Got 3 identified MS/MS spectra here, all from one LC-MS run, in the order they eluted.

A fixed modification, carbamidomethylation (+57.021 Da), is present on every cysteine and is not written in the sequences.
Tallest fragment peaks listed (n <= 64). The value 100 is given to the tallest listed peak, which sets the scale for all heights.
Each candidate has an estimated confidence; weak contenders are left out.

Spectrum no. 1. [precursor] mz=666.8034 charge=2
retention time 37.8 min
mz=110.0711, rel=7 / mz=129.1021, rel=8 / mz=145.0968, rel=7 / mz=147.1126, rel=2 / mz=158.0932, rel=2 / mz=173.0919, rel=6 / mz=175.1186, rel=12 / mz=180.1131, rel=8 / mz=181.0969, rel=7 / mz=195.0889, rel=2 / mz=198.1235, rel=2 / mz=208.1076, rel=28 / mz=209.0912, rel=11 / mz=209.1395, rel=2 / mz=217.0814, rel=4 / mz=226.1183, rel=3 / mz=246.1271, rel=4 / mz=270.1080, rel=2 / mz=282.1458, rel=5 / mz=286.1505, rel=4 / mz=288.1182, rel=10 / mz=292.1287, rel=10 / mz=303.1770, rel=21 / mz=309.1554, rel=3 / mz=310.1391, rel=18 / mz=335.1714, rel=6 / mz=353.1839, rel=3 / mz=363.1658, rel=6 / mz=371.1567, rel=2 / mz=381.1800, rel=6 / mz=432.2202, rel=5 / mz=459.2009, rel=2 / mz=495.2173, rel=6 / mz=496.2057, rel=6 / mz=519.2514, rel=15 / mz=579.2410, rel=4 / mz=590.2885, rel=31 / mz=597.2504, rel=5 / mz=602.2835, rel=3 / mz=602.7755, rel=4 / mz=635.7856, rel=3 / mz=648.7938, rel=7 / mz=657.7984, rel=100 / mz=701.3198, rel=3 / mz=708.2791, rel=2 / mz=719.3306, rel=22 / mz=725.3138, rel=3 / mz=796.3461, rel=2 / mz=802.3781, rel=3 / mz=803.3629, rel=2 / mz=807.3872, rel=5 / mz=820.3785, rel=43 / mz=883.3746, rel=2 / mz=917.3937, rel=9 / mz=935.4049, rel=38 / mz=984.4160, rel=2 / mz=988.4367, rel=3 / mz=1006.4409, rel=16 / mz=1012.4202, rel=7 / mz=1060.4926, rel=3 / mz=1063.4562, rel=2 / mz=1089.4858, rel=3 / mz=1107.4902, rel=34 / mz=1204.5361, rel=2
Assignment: QPTADTEASEQR
ID confidence: very high, 99%
Lower-ranked matches: -
PTMs: none; Share of listed intensity explained: 82%; Bond coverage: 11 of 11; Protein match: Nucleoporin NUP188 (Nup188, Q6ZQH8); Residues whose order the peaks leave open: none
Labelled peaks:
mz=110.0711, rel=7, id=? / mz=129.1021, rel=8, id=? / mz=145.0968, rel=7, id=int(TA-CO) / mz=147.1126, rel=2, id=? / mz=158.0932, rel=2, id=y1-NH3 / mz=173.0919, rel=6, id=int(TA) / mz=175.1186, rel=12, id=y1 / mz=180.1131, rel=8, id=? / mz=181.0969, rel=7, id=? / mz=195.0889, rel=2, id=? / mz=198.1235, rel=2, id=a2 / mz=208.1076, rel=28, id=b2-H2O / mz=209.0912, rel=11, id=b2-NH3 / mz=209.1395, rel=2, id=? / mz=217.0814, rel=4, id=int(DT) / mz=226.1183, rel=3, id=b2 / mz=246.1271, rel=4, id=? / mz=270.1080, rel=2, id=int(TAD-H2O) / mz=282.1458, rel=5, id=? / mz=286.1505, rel=4, id=y2-NH3 / mz=288.1182, rel=10, id=int(TAD) / mz=292.1287, rel=10, id=? / mz=303.1770, rel=21, id=y2 / mz=309.1554, rel=3, id=b3-H2O / mz=310.1391, rel=18, id=b3-NH3 / mz=335.1714, rel=6, id=? / mz=353.1839, rel=3, id=? / mz=363.1658, rel=6, id=? / mz=371.1567, rel=2, id=? / mz=381.1800, rel=6, id=b4-NH3 / mz=432.2202, rel=5, id=y3 / mz=459.2009, rel=2, id=y8-H2O²⁺ / mz=495.2173, rel=6, id=b5-H2O / mz=496.2057, rel=6, id=b5-NH3 / mz=519.2514, rel=15, id=y4 / mz=579.2410, rel=4, id=? / mz=590.2885, rel=31, id=y5 / mz=597.2504, rel=5, id=b6-NH3 / mz=602.2835, rel=3, id=? / mz=602.7755, rel=4, id=y11²⁺ / mz=635.7856, rel=3, id=? / mz=648.7938, rel=7, id=? / mz=657.7984, rel=100, id=prec-H2O²⁺ / mz=701.3198, rel=3, id=y6-H2O / mz=708.2791, rel=2, id=? / mz=719.3306, rel=22, id=y6 / mz=725.3138, rel=3, id=b7-H2O / mz=796.3461, rel=2, id=b8-H2O / mz=802.3781, rel=3, id=? / mz=803.3629, rel=2, id=? / mz=807.3872, rel=5, id=? / mz=820.3785, rel=43, id=y7 / mz=883.3746, rel=2, id=b9-H2O / mz=917.3937, rel=9, id=y8-H2O / mz=935.4049, rel=38, id=y8 / mz=984.4160, rel=2, id=? / mz=988.4367, rel=3, id=y9-H2O / mz=1006.4409, rel=16, id=y9 / mz=1012.4202, rel=7, id=b10-H2O / mz=1060.4926, rel=3, id=? / mz=1063.4562, rel=2, id=? / mz=1089.4858, rel=3, id=y10-H2O / mz=1107.4902, rel=34, id=y10 / mz=1204.5361, rel=2, id=y11

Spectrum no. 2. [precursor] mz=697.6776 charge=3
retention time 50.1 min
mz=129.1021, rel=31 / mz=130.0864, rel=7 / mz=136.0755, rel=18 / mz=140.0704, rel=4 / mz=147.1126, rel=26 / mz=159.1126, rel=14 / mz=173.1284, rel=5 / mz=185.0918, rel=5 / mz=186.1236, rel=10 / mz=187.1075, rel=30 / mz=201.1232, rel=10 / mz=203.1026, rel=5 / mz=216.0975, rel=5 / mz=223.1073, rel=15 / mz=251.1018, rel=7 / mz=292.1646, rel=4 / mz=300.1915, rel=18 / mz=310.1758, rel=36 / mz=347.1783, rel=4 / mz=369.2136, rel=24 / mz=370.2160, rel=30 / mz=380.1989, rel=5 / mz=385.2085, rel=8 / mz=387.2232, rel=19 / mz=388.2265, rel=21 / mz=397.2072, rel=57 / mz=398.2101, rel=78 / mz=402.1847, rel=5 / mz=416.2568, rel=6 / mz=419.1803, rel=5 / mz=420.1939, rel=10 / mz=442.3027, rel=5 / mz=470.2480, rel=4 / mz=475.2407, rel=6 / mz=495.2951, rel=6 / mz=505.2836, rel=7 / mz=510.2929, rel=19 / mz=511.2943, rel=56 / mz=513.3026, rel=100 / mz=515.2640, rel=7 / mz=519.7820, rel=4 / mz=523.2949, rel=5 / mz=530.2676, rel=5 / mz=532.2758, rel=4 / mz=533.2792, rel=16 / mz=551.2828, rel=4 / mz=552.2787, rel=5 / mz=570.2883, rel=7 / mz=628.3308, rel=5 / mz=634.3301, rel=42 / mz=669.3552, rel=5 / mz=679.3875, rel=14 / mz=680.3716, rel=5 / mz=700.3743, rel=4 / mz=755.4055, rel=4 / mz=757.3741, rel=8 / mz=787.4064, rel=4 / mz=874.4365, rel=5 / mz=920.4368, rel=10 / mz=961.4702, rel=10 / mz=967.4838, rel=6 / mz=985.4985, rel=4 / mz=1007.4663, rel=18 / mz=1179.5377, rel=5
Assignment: ETGKPKGDATVSYEDPPTAK
ID confidence: high, 90%
Lower-ranked matches: -
PTMs: none; Share of listed intensity explained: 38%; Bond coverage: 8 of 19; Protein match: RNA-binding protein EWS (Ewsr1, Q61545); Residues whose order the peaks leave open: E1-T10, P17-A19
Labelled peaks:
mz=129.1021, rel=31, id=y1-H2O / mz=130.0864, rel=7, id=y1-NH3 / mz=136.0755, rel=18, id=imm(Y) / mz=140.0704, rel=4, id=? / mz=147.1126, rel=26, id=y1 / mz=159.1126, rel=14, id=? / mz=173.1284, rel=5, id=? / mz=185.0918, rel=5, id=? / mz=186.1236, rel=10, id=? / mz=187.1075, rel=30, id=? / mz=201.1232, rel=10, id=y2-NH3 / mz=203.1026, rel=5, id=a2 / mz=216.0975, rel=5, id=? / mz=223.1073, rel=15, id=? / mz=251.1018, rel=7, id=? / mz=292.1646, rel=4, id=? / mz=300.1915, rel=18, id=? / mz=310.1758, rel=36, id=? / mz=347.1783, rel=4, id=? / mz=369.2136, rel=24, id=? / mz=370.2160, rel=30, id=? / mz=380.1989, rel=5, id=? / mz=385.2085, rel=8, id=? / mz=387.2232, rel=19, id=? / mz=388.2265, rel=21, id=? / mz=397.2072, rel=57, id=? / mz=398.2101, rel=78, id=b4-H2O / mz=402.1847, rel=5, id=? / mz=416.2568, rel=6, id=y4 / mz=419.1803, rel=5, id=? / mz=420.1939, rel=10, id=? / mz=442.3027, rel=5, id=? / mz=470.2480, rel=4, id=? / mz=475.2407, rel=6, id=? / mz=495.2951, rel=6, id=y5-H2O / mz=505.2836, rel=7, id=? / mz=510.2929, rel=19, id=? / mz=511.2943, rel=56, id=? / mz=513.3026, rel=100, id=y5 / mz=515.2640, rel=7, id=? / mz=519.7820, rel=4, id=? / mz=523.2949, rel=5, id=? / mz=530.2676, rel=5, id=? / mz=532.2758, rel=4, id=? / mz=533.2792, rel=16, id=? / mz=551.2828, rel=4, id=? / mz=552.2787, rel=5, id=? / mz=570.2883, rel=7, id=int(PKGDAT) / mz=628.3308, rel=5, id=y6 / mz=634.3301, rel=42, id=? / mz=669.3552, rel=5, id=? / mz=679.3875, rel=14, id=? / mz=680.3716, rel=5, id=b7-H2O / mz=700.3743, rel=4, id=? / mz=755.4055, rel=4, id=? / mz=757.3741, rel=8, id=y7 / mz=787.4064, rel=4, id=? / mz=874.4365, rel=5, id=? / mz=920.4368, rel=10, id=y8 / mz=961.4702, rel=10, id=? / mz=967.4838, rel=6, id=b10-H2O / mz=985.4985, rel=4, id=b10 / mz=1007.4663, rel=18, id=y9 / mz=1179.5377, rel=5, id=?

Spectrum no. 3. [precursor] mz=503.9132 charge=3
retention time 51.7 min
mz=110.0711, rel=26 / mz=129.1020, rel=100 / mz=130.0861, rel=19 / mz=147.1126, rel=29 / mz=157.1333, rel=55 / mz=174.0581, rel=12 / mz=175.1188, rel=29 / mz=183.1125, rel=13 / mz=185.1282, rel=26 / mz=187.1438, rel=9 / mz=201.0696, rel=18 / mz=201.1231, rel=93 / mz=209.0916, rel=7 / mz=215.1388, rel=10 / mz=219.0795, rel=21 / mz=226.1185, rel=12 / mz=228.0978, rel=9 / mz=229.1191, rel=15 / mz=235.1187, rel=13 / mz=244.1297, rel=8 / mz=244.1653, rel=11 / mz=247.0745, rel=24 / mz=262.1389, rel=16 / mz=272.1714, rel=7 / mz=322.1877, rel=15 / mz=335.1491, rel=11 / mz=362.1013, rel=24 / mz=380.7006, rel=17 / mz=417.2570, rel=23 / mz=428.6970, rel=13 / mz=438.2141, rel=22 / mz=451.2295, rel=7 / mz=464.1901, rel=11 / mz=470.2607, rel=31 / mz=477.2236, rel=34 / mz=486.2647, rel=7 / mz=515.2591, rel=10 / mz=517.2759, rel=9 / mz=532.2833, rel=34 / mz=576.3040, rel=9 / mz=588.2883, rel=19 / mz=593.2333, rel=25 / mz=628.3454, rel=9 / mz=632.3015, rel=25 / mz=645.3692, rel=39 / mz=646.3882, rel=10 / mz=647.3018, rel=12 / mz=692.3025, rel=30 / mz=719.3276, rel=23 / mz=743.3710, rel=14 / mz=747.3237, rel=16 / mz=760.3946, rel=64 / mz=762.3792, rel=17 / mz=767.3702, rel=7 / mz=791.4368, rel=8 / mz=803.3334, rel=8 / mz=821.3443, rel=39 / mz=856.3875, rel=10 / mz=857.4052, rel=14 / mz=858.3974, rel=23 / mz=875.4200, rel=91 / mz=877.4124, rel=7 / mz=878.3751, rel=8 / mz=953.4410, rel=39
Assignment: DLEAKPHMHEFR
ID confidence: very high, 99%
Lower-ranked matches: -
PTMs: none; Share of listed intensity explained: 25%; Bond coverage: 8 of 11; Protein match: Prolyl 3-hydroxylase 1 (P3h1, Q3V1T4); Residues whose order the peaks leave open: D1-L2, E3-K5
Labelled peaks:
mz=110.0711, rel=26, id=imm(H) / mz=129.1020, rel=100, id=? / mz=130.0861, rel=19, id=? / mz=147.1126, rel=29, id=? / mz=157.1333, rel=55, id=? / mz=174.0581, rel=12, id=? / mz=175.1188, rel=29, id=y1 / mz=183.1125, rel=13, id=? / mz=185.1282, rel=26, id=? / mz=187.1438, rel=9, id=? / mz=201.0696, rel=18, id=? / mz=201.1231, rel=93, id=a2 / mz=209.0916, rel=7, id=? / mz=215.1388, rel=10, id=? / mz=219.0795, rel=21, id=? / mz=226.1185, rel=12, id=y3²⁺ / mz=228.0978, rel=9, id=? / mz=229.1191, rel=15, id=b2 / mz=235.1187, rel=13, id=? / mz=244.1297, rel=8, id=? / mz=244.1653, rel=11, id=? / mz=247.0745, rel=24, id=? / mz=262.1389, rel=16, id=? / mz=272.1714, rel=7, id=? / mz=322.1877, rel=15, id=y2 / mz=335.1491, rel=11, id=? / mz=362.1013, rel=24, id=? / mz=380.7006, rel=17, id=? / mz=417.2570, rel=23, id=? / mz=428.6970, rel=13, id=y6²⁺ / mz=438.2141, rel=22, id=? / mz=451.2295, rel=7, id=y3 / mz=464.1901, rel=11, id=? / mz=470.2607, rel=31, id=? / mz=477.2236, rel=34, id=y7²⁺ / mz=486.2647, rel=7, id=? / mz=515.2591, rel=10, id=? / mz=517.2759, rel=9, id=? / mz=532.2833, rel=34, id=? / mz=576.3040, rel=9, id=? / mz=588.2883, rel=19, id=y4 / mz=593.2333, rel=25, id=? / mz=628.3454, rel=9, id=? / mz=632.3015, rel=25, id=y10-H2O²⁺ / mz=645.3692, rel=39, id=? / mz=646.3882, rel=10, id=? / mz=647.3018, rel=12, id=? / mz=692.3025, rel=30, id=? / mz=719.3276, rel=23, id=y5 / mz=743.3710, rel=14, id=? / mz=747.3237, rel=16, id=? / mz=760.3946, rel=64, id=? / mz=762.3792, rel=17, id=? / mz=767.3702, rel=7, id=? / mz=791.4368, rel=8, id=? / mz=803.3334, rel=8, id=? / mz=821.3443, rel=39, id=? / mz=856.3875, rel=10, id=y6 / mz=857.4052, rel=14, id=? / mz=858.3974, rel=23, id=? / mz=875.4200, rel=91, id=? / mz=877.4124, rel=7, id=? / mz=878.3751, rel=8, id=? / mz=953.4410, rel=39, id=y7

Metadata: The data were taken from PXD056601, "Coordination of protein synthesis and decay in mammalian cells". The sample under study is from Mus musculus. The peptides come from proteins digested with trypsin. Spectra were acquired by HCD fragmentation; the instrument was Orbitrap Exploris 480.